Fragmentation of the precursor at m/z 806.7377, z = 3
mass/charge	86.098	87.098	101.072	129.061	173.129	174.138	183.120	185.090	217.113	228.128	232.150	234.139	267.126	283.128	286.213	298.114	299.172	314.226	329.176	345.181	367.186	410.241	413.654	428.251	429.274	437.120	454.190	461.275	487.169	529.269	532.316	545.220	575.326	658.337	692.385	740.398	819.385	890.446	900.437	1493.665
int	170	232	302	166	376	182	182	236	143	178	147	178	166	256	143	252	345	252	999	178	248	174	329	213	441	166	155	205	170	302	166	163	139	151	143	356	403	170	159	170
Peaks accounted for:
234.139,y2
461.275,y4
532.316,y5
819.385,y8
890.446,y9
329.176,b3
428.251,b4
217.113,y2-NH3
345.181,y3-NH3
183.120,b2-H2O
410.241,b4-H2O
740.398,b7-NH3
173.129,a2
299.172,int(AVQ)
487.169,int(NEQD)
86.098,imm L/I
101.072,imm Q
Putative peptide: SIQVISETLNEQDAAESAAVQSK - 90%
PTMs: none
Chemical formula: C100H168N28O41
Calculated mass: 2417.1922 Da
Precursor error: -0.4 ppm
Matched intensity: 50%
Bond coverage: 7 of 22
Observed mass: 2417.191 Da

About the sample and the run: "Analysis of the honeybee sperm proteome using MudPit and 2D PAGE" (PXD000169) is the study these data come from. The material is from Apis mellifera. Sample conditions: material: sperm; time: adult male, 2-3 weeks after emergence; method: MudPIT, strong cation exchange then C18, Agilent QTOF. Enzymatic digestion was performed using trypsin.